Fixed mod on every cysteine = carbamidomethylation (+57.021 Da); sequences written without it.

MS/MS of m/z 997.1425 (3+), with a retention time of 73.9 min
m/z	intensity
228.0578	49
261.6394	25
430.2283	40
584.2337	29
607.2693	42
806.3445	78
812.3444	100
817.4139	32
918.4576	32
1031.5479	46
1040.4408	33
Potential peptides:
1. EGVEMIM(+15.99)PGDNAELDVELITPIAMEEK | 35%
2. EGVEM(+15.99)IMPGDNAELDVELITPIAMEEK | 25%
3. something unlisted | 40%
Same sequence; the site is what is uncertain.
Peaks accounted for, assuming the first:
584.2337 → int PGDNAE
607.2693 → y5
806.3445 → b7
817.4139 → y7
918.4576 → y8
1031.5479 → y9

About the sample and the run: This one is from Caulobacter vibrioides. Conditions of this sample: strain: NA1000 derivative; material: cells; extract: anti-FLAG co-immunoprecipitation after formaldehyde crosslinking. Enzymatic digestion was performed using trypsin. Tandem mass spectra were obtained on Q Exactive Plus by means of HCD fragmentation.